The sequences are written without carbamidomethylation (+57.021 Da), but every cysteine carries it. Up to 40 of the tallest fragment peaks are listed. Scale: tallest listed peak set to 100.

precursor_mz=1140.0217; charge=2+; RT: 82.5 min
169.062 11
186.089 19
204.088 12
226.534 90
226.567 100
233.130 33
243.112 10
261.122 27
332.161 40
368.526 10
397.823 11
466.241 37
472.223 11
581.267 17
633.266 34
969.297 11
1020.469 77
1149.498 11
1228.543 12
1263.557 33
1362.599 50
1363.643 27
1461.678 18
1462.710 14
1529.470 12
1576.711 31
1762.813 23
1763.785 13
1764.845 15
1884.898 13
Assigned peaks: 466.241 y(4); 581.267 y(5); 1020.469 y(9); 1149.498 y(10); 1263.557 y(11); 1461.678 y(13); 1576.711 y(14); 1762.813 y(15); 186.089 b(2); 169.062 b(2)-NH3; 332.161 internal-PYA; 633.266 internal-PYAWD
First choice: GQPYAWDVVNEPLNDDGSFR (probable)
Modified residues: none; Theoretical neutral mass: 2278.0291 Da; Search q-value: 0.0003; From protein: Beta-xylanase (FOMPIDRAFT_52379, S8FN58); Position in protein: 161-180

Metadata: Sample origin: Fomitopsis pinicola. Proteolysis: trypsin. Measurements were performed with Orbitrap Exploris 480 as the instrument.